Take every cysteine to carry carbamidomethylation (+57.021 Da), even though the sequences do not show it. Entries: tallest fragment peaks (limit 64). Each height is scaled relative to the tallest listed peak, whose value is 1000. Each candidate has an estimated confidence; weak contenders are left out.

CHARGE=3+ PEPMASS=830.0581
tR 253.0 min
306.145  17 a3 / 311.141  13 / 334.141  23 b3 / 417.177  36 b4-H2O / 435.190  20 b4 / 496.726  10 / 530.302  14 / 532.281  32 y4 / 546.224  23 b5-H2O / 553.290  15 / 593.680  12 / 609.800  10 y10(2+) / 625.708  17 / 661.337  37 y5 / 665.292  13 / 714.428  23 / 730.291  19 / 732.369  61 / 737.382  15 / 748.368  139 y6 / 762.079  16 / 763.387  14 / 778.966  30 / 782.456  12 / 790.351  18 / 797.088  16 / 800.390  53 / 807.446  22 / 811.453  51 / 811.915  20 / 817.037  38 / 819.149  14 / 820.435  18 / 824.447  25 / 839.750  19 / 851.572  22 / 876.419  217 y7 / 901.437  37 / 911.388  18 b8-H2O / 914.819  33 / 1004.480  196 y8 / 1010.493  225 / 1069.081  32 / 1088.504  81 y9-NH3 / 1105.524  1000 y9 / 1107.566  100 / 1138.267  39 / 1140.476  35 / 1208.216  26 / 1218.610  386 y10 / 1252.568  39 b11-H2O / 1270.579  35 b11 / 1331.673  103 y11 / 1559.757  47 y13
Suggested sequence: [Acetyl]-SGFTETTYNNLITQQSETQQR
ID confidence: 0.99
Chemical formula: C104H162N30O41; Monoisotopic mass: 2487.1514 Da; Error: +0.4 ppm; Backbone bonds with an ion: 11 of 20; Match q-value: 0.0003; Protein match: Glucose-methanol-choline oxidoreductase C-terminal domain-containing protein (LOC112284991, A9RD44); Organism: Physcomitrium patens; Neutral mass: 2487.152 Da

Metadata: The sample originates from Physcomitrium patens. Cleaved with trypsin. Note that the instrument was LTQ Orbitrap Velos.